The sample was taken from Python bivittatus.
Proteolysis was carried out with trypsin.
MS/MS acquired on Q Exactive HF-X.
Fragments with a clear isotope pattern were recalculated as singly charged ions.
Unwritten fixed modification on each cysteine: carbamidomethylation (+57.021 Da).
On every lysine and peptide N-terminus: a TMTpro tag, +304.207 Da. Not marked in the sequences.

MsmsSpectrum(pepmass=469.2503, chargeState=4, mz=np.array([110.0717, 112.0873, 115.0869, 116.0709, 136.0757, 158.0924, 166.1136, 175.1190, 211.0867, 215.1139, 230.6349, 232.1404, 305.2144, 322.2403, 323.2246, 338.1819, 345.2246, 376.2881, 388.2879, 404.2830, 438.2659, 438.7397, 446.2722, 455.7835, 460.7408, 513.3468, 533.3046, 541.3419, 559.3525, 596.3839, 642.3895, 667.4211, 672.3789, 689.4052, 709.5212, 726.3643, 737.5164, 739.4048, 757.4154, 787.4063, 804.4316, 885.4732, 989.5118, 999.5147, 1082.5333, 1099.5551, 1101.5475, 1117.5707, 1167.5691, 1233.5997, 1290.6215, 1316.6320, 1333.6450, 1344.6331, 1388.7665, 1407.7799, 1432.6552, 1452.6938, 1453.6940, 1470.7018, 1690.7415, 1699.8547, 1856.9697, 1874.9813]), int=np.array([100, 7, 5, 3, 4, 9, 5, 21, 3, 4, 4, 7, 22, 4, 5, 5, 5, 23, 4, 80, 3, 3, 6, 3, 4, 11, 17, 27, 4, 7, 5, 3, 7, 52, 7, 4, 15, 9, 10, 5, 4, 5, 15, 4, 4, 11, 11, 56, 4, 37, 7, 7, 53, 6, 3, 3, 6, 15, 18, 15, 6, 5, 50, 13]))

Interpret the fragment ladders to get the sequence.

In neutral form, the 4+ precursor at m/z 469.2503 has a mass of 1872.972 Da.

y ions in order from the C-terminus, measured from water plus a proton (19.018):
y1 175.1190: +156.1012 = R
y2 232.1404: +57.0214 = G
y3 345.2246: +113.0842 = L/I
y4 446.2722: +101.0476 = T
y5 533.3046: +87.0324 = S
y6 689.4052: +156.1006 = R
y7 804.4316: +115.0264 = a gap consistent with D
y9 989.5118: +185.0802 = maybe A + N, or G + Q; order not shown
y10 1117.5707: +128.0589 = Q
y12 1333.6450: +216.0743 = maybe D + T, or E + S; order not shown
y13 1470.7018: +137.0568 = H
The last y ion falls 403.28 short of MH+, which corresponds to V with the terminal +304.21

Reading the b ions from the N-terminus, with a proton (1.007) as the start:
b1 404.2830: +403.2757 = V with the terminal +304.21
b2 541.3419: +137.0589 = H
b3 642.3895: +101.0476 = T
b4 757.4154: +115.0259 = D
b5 885.4732: +128.0578 = Q
b6 999.5147: +114.0415 = N
b 1699.8547: +700.3400 = an unassigned stretch
MH+ minus water minus the last b ion: 156.11 = R

The complement of y 804.4316 lies 71.04 from b 999.5147: A

These singly charged ions give only part of the sequence: VHTDQNA<115.0264>RSTLGR. Leu and Ile weigh the same, so both are written L.

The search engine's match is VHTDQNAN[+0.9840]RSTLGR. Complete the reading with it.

115.0264 = N[+0.9840] (calculated 115.027)
Total: 1872.973 Da calculated, 1872.972 Da from the precursor.

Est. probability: 99%
Annotation:
ion	m/z
Imm-H	110.07
b1	404.28
y10	1117.57
y12	1333.65
y6	689.41
b2	541.34
a1	376.29
whole tag	305.21
y1	175.12
y13-H2O 13C	1453.69
y5	533.30
y9	989.51
y13	1470.70
y13-H2O	1452.69
y10-H2O	1099.56
a2	513.35
b4	757.42
b4-H2O	739.40
y1-NH3	158.09
y6-NH3	672.38
Imm-R-NH3	112.09
y2	232.14
y4	446.27
y3	345.22
y7-NH3	787.41
b5	885.47
b3	642.39
b13	1699.85
b8-H2O	1167.57
b6	999.51
y7	804.43
y2-NH3	215.11